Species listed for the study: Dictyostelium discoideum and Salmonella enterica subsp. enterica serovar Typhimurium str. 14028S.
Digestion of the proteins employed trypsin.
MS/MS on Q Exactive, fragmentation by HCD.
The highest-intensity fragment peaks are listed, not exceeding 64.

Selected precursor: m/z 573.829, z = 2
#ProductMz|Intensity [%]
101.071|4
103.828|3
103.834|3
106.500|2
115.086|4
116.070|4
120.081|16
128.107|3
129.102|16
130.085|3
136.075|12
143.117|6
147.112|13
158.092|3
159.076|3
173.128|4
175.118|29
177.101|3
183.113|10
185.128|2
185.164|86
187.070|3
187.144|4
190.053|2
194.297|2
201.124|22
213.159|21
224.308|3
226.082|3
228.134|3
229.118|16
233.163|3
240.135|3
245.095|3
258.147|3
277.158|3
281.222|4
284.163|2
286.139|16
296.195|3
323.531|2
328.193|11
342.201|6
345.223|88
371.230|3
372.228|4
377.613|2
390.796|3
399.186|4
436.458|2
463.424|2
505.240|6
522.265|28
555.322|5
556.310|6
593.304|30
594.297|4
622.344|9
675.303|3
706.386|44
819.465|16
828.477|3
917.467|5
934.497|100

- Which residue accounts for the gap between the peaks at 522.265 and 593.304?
  gap=71.039; residue=alanine (A); residue mass=71.037

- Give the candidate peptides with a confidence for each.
  VIDLLAPYSR
Chance of being right: 99%

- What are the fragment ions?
  136.075 is immonium Y | 158.092 is y1-NH3 | 175.118 is y1 | 185.128 is LA internal | 185.164 is a2 | 201.124 is ID-CO internal | 213.159 is b2 | 229.118 is ID internal | 342.201 is IDL internal | 505.240 is y4-NH3 | 522.265 is y4 | 593.304 is y5 | 706.386 is y6 | 819.465 is y7 | 917.467 is y8-NH3 | 934.497 is y8

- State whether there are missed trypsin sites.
  The peptide contains none.

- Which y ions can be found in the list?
  y1, y4, y5, y6, y7 and y8.